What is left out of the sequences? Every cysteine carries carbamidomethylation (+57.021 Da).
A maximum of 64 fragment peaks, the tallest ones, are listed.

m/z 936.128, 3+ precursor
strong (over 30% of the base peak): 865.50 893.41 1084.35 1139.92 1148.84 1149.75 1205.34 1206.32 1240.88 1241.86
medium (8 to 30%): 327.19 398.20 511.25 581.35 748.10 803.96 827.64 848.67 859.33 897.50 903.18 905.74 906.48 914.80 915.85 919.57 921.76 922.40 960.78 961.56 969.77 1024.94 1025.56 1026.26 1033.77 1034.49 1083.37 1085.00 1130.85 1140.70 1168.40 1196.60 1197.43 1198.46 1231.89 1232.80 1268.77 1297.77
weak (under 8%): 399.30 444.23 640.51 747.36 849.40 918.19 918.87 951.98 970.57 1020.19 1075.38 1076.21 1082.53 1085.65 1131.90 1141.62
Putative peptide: (carb)-GILALETQQNSDTTYRLYDYDRK
Certainty: 85%
Also possible: none
PTMs: carbamylation on the N-terminus
Calculated monoisotopic mass: 2805.3570 Da
Backbone bonds with an ion: 14 of 22
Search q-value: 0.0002
Source protein: Mannose-6-phosphate isomerase ManA (manA, O31646)
Species: Bacillus subtilis
Order not fixed by the main ion series: G1-I2, T13-R16, Y18-D19, Y20-K23
Annotation:
581.35: y_4
859.33: y_6
747.36: y_11(2+)
848.67: y_13(2+)
905.74: y_14(2+)
969.77: y_15(2+)
1033.77: y_16(2+)
1084.35: y_17(2+)
1148.84: y_18(2+)
1205.34: y_19(2+)
803.96: y_19(3+)
1240.88: y_20(2+)
827.64: y_20(3+)
865.50: y_21(3+)
327.19: b_3
398.20: b_4
511.25: b_5
640.51: b_6
1198.46: b_11
918.19: b_16(2+)
399.30: b_4+i

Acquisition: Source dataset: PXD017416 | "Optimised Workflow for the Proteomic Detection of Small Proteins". The sample was taken from Bacillus subtilis subsp. subtilis str. 168. Sample details: strain: 168 trp+; material: cells; extract: Lys-C digest; method: LTQ Orbitrap Elite, CID. Fragmentation method: CID. Expect fragment mass errors of up to 0.5 m/z.